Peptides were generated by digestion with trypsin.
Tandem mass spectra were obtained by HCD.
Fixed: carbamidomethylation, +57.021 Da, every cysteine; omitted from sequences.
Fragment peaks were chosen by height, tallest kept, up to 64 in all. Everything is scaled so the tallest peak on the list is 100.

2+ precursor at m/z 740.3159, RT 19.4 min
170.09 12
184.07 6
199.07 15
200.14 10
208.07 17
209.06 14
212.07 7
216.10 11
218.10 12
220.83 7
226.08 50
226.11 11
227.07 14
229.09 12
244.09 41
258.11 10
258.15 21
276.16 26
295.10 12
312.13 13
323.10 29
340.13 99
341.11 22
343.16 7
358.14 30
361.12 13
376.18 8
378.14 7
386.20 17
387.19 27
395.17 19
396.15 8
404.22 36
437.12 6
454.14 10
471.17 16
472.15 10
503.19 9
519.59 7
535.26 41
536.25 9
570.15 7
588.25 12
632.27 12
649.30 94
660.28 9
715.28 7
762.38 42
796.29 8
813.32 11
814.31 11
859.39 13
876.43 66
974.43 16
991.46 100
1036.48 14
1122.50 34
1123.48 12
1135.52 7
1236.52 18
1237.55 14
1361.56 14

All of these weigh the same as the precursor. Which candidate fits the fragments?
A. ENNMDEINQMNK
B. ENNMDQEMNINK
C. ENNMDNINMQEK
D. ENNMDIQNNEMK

C

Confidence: 0.99
Labelled peaks: 216.10 is a2, 226.08 is b2-H2O, 227.07 is b2-NH3, 229.09 is NN internal, 244.09 is b2, 258.11 is QE internal, 258.15 is y2-H2O, 276.16 is y2, 340.13 is b3-H2O, 341.11 is b3-NH3, 343.16 is DNI internal, 358.14 is b3, 361.12 is NMD internal, 386.20 is y3-H2O, 387.19 is y3-NH3, 404.22 is y3, 471.17 is b4-H2O, 472.15 is b4-NH3, 503.19 is NMQE internal, 535.26 is y4, 632.27 is y5-NH3, 649.30 is y5, 762.38 is y6, 813.32 is b7-H2O, 814.31 is b7-NH3, 859.39 is y7-NH3, 876.43 is y7, 974.43 is y8-NH3, 991.46 is y8, 1122.50 is y9, 1236.52 is y10